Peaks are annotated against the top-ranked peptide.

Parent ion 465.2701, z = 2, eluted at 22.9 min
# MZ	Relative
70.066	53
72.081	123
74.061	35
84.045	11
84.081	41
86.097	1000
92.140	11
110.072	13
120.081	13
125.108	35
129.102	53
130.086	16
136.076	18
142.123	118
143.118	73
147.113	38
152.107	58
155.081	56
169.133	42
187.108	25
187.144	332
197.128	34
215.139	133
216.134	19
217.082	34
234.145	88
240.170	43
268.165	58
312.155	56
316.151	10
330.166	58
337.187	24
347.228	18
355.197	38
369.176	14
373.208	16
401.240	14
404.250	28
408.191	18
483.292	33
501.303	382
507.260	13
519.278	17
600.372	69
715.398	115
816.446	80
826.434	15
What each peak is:
ion	m/z
y1 +K	147.113
y2 +S	234.145
y3 +I	347.228
y4 +G	404.250
y5 +P	501.303
y6 +V	600.372
y7 +D	715.398
y8 +T	816.446
b2 +LT	215.139
b3 +D	330.166
y1-H2O	129.102
y1-NH3	130.086
y2-H2O	216.134
y5-H2O	483.292
b2-H2O	197.128
b3-H2O	312.155
a2	187.144
internal-PG	155.081
internal-TD	217.082
internal-PGI	268.165
internal-TDV	316.151
internal-PGIS	355.197
internal-DVPG	369.176
imm P	70.066
imm V	72.081
imm T	74.061
imm K-NH3	84.081
imm L/I	86.097
Peptide call: LTDVPGISK (99%)
PTMs: none; Elemental formula: C41H72N10O14; Calculated monoisotopic mass: 928.5229 Da; Precursor error: +2.9 ppm; Bonds covered: 8 of 8; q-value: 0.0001; Residues the ladder does not order: none

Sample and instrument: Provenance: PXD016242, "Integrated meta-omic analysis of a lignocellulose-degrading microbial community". Sample details: organism: SEM1b microbial consortium (Ruminiclostridium thermocellum, Coprothermobacter proteolyticus, Methanothermobacter thermautotrophicus and others); material: cells from culture; medium: spruce cellulose medium; time: 23 h. The protease used was trypsin. Fragment spectra were generated by HCD and measured on Q Exactive.